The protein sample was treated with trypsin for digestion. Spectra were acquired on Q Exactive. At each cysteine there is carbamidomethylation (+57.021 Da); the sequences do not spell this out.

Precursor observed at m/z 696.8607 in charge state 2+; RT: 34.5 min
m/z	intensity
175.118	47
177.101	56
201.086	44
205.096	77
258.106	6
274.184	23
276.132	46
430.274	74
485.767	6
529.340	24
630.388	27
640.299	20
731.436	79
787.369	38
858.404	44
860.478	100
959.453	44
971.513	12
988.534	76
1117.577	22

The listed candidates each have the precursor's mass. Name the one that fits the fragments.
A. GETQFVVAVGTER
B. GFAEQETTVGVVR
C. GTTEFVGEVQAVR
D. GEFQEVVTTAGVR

Candidate B: GFAEQETTVGVVR. How many b and y ions match? 1 for A, 11 for B, 2 for C and 2 for D.

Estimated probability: 99%
Identified fragments:
  175.118 y1
  274.184 y2
  430.274 y4
  529.340 y5
  630.388 y6
  731.436 y7
  860.478 y8
  988.534 y9
  1117.577 y10
  205.096 b2
  276.132 b3
  971.513 y9-NH3
  485.767 y9-H2O^2
  177.101 a2
  201.086 internal-AE
  258.106 internal-EQ